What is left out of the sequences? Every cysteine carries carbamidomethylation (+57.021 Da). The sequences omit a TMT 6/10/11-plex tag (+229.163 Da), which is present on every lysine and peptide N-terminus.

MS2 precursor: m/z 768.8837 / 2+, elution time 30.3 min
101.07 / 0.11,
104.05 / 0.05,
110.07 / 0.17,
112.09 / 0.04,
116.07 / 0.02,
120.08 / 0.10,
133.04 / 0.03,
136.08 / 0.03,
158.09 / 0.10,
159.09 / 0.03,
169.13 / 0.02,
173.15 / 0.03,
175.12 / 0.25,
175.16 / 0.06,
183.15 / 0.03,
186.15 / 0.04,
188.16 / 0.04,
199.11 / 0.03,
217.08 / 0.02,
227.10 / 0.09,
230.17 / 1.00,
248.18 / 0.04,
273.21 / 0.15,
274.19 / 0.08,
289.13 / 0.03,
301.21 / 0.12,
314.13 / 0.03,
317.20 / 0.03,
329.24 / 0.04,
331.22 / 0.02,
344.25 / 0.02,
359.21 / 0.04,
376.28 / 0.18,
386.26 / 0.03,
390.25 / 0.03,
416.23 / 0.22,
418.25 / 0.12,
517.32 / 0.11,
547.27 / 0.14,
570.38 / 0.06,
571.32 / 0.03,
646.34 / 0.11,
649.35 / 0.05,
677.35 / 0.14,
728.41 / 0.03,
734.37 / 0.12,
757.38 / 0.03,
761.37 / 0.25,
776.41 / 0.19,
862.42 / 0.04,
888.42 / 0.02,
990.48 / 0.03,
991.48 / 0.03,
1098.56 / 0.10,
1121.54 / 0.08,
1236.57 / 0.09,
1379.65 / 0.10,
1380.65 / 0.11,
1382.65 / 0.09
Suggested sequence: ADMVDTQQLMR [near certain, 99%]
Modified residues: only the fixed ones
Calculated mass: 1535.7639 Da
Precursor mass error: -7.2 ppm
Intensity explained: 55%
Bonds covered: 8 of 10
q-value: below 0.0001
Measured neutral mass: 1535.753 Da
Labelled peaks: [(175.12, "y1"), (776.41, "y6"), (1121.54, "y9"), (1236.57, "y10"), (301.21, "b1"), (416.23, "b2"), (547.27, "b3"), (646.34, "b4"), (761.37, "b5"), (862.42, "b6"), (990.48, "b7"), (158.09, "y1-NH3"), (289.13, "y2-NH3"), (273.21, "a1"), (101.07, "immonium Q"), (104.05, "immonium M"), (112.09, "immonium R-NH3"), (230.17, "tag ion")]

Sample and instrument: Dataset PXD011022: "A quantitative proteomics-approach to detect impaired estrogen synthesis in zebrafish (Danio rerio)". organism=Danio rerio. Tissue homogenized in urea/thiourea/CHAPS/TEAB; TCEP reduction, iodoacetamide alkylation, overnight trypsin digestion; TMT-6plex labelling and pooling; nanoLC gradient 5–95% acetonitrile, data-dependent acquisition on Q Exactive. Enzymatic digestion was performed using trypsin. The mass spectrometer was Q Exactive.